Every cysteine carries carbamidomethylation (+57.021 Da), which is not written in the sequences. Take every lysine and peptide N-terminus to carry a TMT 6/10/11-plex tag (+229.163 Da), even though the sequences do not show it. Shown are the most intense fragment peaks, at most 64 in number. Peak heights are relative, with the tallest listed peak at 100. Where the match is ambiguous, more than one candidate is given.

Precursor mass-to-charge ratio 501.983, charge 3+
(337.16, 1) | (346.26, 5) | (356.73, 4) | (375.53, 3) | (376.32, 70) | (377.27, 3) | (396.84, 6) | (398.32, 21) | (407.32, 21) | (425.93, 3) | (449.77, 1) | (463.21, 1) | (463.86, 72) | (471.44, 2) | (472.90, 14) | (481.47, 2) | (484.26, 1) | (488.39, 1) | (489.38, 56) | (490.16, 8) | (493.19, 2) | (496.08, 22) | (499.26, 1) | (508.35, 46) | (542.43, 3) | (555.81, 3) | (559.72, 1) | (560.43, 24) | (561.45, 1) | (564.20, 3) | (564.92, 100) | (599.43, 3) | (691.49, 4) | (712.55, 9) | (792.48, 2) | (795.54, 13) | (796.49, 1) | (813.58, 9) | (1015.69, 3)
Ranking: {"AIQGLTMALK": "99%"}
Theoretical neutral mass: 1502.9260 Da
Explained intensity: 94%
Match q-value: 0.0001
Protein: CDK5 regulatory subunit-associated protein 2 (CDK5RAP2, Q96SN8)
Location: 319-328
Measured neutral mass: 1502.927 Da
Stretches of unproven order: A1-G4
Peak identities: y1 at 376.32; y2 at 489.38; y3 at 560.43; y4 at 691.49; y4(2+) at 346.26; y5(2+) at 396.84; b4 at 599.43; b5 at 712.55; b5(2+) at 356.73; b6 at 813.58; b6(2+) at 407.32; b8 at 1015.69; b8(2+) at 508.35; b9(2+) at 564.92; y2-18 at 471.44; b6-18 at 795.54; b6-18(2+) at 398.32; b7-18(2+) at 463.86; b9-18(2+) at 555.81; b7(2+) or y7-18(2+) at 472.90; prec-18(3+) at 496.08; y1 M+1 at 377.27; y3 M+1 at 561.45

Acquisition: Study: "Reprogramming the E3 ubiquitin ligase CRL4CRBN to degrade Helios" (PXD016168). Sample source (organism): Homo sapiens. The protease here was trypsin. Spectra were acquired by CID fragmentation; the instrument was Orbitrap Fusion Lumos. Low-resolution MS/MS; allow 0.5 m/z on fragment masses.